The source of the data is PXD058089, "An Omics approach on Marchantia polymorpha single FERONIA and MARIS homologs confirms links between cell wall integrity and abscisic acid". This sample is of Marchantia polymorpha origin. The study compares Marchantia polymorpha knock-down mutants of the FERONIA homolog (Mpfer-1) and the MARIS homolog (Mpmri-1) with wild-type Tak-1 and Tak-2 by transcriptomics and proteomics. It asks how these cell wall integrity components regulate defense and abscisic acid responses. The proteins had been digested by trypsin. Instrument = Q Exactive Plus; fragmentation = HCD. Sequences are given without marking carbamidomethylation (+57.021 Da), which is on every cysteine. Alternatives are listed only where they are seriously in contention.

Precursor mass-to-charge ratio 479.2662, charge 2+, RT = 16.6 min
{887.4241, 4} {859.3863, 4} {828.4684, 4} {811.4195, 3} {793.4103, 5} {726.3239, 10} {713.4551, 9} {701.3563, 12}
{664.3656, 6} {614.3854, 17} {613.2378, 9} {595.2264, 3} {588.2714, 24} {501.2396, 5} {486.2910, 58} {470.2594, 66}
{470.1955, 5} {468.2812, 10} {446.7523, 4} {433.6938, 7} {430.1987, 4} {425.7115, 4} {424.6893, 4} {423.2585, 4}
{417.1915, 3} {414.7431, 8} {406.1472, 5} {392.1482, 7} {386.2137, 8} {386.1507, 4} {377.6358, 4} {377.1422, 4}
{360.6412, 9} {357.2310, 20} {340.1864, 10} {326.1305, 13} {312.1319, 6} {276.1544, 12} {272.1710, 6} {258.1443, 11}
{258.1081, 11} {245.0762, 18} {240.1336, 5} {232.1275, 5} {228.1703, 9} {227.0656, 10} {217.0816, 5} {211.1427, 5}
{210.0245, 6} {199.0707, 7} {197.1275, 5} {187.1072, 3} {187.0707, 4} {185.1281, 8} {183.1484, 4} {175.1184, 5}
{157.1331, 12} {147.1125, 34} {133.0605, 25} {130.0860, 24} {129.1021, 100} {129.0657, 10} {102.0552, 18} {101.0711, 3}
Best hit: EDVKPLEK
Match confidence: 99%
Modified residues: none
Molecular formula: C42H72N10O15
Calculated monoisotopic mass: 956.5179 Da
Bonds covered: 6 of 7
Observed mass: 956.518 Da
Identified fragments:
{887.4241, 4} [unknown] {859.3863, 4} [unknown] {828.4684, 4} [unknown] {811.4195, 3} [b7] {793.4103, 5} [b7-H2O] {726.3239, 10} [unknown] {713.4551, 9} [y6] {701.3563, 12} [unknown]
{664.3656, 6} [b6-H2O] {614.3854, 17} [y5] {613.2378, 9} [unknown] {595.2264, 3} [unknown] {588.2714, 24} [unknown] {501.2396, 5} [unknown] {486.2910, 58} [y4] {470.2594, 66} [parent-H2O²⁺]
{470.1955, 5} [unknown] {468.2812, 10} [y4-H2O] {446.7523, 4} [unknown] {433.6938, 7} [unknown] {430.1987, 4} [unknown] {425.7115, 4} [unknown] {424.6893, 4} [unknown] {423.2585, 4} [unknown]
{417.1915, 3} [unknown] {414.7431, 8} [y7²⁺] {406.1472, 5} [unknown] {392.1482, 7} [unknown] {386.2137, 8} [unknown] {386.1507, 4} [unknown] {377.6358, 4} [unknown] {377.1422, 4} [unknown]
{360.6412, 9} [unknown] {357.2310, 20} [y6²⁺] {340.1864, 10} [PLE internal] {326.1305, 13} [b3-H2O] {312.1319, 6} [unknown] {276.1544, 12} [y2] {272.1710, 6} [unknown] {258.1443, 11} [y2-H2O]
{258.1081, 11} [unknown] {245.0762, 18} [b2] {240.1336, 5} [unknown] {232.1275, 5} [unknown] {228.1703, 9} [VK internal] {227.0656, 10} [b2-H2O] {217.0816, 5} [a2] {211.1427, 5} [PL internal]
{210.0245, 6} [unknown] {199.0707, 7} [unknown] {197.1275, 5} [unknown] {187.1072, 3} [unknown] {187.0707, 4} [unknown] {185.1281, 8} [unknown] {183.1484, 4} [PL-CO internal] {175.1184, 5} [unknown]
{157.1331, 12} [unknown] {147.1125, 34} [y1] {133.0605, 25} [unknown] {130.0860, 24} [y1-NH3] {129.1021, 100} [y1-H2O] {129.0657, 10} [unknown] {102.0552, 18} [a1] {101.0711, 3} [unknown]
Likely also present: AGELSDNPR/2 at m/z 479.73, with b2 129.0657, y1 175.1184, b3 258.1081, y2 272.1710, y3 386.2137, y4 501.2396, y5 588.2714, y6 701.3563, y8 887.4241